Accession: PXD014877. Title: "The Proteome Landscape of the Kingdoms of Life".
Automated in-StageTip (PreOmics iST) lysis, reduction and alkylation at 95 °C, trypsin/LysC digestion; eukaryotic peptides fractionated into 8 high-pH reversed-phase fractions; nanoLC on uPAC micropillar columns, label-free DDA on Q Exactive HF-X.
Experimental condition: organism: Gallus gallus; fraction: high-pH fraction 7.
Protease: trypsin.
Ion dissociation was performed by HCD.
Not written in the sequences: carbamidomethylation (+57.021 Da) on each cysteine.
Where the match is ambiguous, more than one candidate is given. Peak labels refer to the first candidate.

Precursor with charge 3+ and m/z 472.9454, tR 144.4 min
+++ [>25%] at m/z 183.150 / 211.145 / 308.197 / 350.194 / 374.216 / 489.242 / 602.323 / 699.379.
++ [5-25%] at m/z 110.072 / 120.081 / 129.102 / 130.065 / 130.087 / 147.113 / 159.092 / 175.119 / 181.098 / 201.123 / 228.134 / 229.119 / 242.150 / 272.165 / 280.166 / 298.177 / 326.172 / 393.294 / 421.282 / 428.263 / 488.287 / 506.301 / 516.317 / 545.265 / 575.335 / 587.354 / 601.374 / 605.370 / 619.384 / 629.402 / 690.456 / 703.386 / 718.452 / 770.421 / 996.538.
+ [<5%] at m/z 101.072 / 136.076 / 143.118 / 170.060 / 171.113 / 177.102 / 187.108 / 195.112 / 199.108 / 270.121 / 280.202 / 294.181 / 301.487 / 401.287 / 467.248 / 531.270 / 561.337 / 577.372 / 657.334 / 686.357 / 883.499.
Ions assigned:
Imm-Q	101.07
PT-CO internal	171.11
y1	175.12
PT-H2O internal	181.10
a2	183.15
PP internal	195.11
PT internal	199.11
TV internal	201.12
b2	211.15
ID internal	229.12
PTV-H2O internal	280.17
a3	280.20
PTV internal	298.18
b3	308.20
PID internal	326.17
y6^2	350.19
y3	374.22
b4	421.28
y4	489.24
PPIPT internal	506.30
b6-H2O	601.37
y5	602.32
PPIPTV internal	605.37
b6	619.38
a7	690.46
y6	699.38
b7	718.45
Peptide matches:
* LPPIPTVPIDAQR, 98%
Modified residues: none; Monoisotopic mass: 1415.8136 Da; Cleavages seen: 9 of 12; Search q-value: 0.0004; Species: Gallus gallus; Neutral mass: 1415.814 Da; Residues whose order the peaks leave open: L1-P2, P5-T6, A11-Q12